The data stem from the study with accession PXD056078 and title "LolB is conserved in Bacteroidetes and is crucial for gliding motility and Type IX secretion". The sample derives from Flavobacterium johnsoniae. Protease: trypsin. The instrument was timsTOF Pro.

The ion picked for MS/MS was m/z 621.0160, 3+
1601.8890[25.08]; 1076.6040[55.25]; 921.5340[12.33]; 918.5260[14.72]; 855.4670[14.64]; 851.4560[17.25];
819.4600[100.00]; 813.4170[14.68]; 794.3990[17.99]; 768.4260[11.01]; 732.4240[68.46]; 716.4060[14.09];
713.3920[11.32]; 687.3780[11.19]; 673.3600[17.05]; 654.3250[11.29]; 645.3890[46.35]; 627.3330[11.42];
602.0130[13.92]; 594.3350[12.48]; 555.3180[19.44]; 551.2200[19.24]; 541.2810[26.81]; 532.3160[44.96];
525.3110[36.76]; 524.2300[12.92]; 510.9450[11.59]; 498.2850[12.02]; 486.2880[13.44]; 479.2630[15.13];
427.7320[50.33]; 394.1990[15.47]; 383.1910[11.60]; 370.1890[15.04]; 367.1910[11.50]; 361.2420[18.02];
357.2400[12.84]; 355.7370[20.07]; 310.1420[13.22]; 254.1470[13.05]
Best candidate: IESAGTLLSAVSSIGNLTK
Assignment confidence: 0.90
Mods: none
Cleavages seen: 7 of 18
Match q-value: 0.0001
Neutral mass: 1860.026 Da
Residues the ladder does not order: I1-L8, S9-A10, G15-N16, L17-K19
Identified fragments:
1601.8890[25.08] y17-NH3; 1076.6040[55.25] y11; 921.5340[12.33] ?; 918.5260[14.72] y9; 855.4670[14.64] ?; 851.4560[17.25] ?;
819.4600[100.00] y8; 813.4170[14.68] ?; 794.3990[17.99] ?; 768.4260[11.01] ?; 732.4240[68.46] y7; 716.4060[14.09] ?;
713.3920[11.32] ?; 687.3780[11.19] ?; 673.3600[17.05] ?; 654.3250[11.29] ?; 645.3890[46.35] y6; 627.3330[11.42] ?;
602.0130[13.92] ?; 594.3350[12.48] ?; 555.3180[19.44] ?; 551.2200[19.24] ?; 541.2810[26.81] ?; 532.3160[44.96] y5;
525.3110[36.76] ?; 524.2300[12.92] ?; 510.9450[11.59] ?; 498.2850[12.02] ?; 486.2880[13.44] y10-H2O++; 479.2630[15.13] ?;
427.7320[50.33] ?; 394.1990[15.47] ?; 383.1910[11.60] b4-H2O; 370.1890[15.04] ?; 367.1910[11.50] ?; 361.2420[18.02] y3;
357.2400[12.84] ?; 355.7370[20.07] ?; 310.1420[13.22] ?; 254.1470[13.05] ?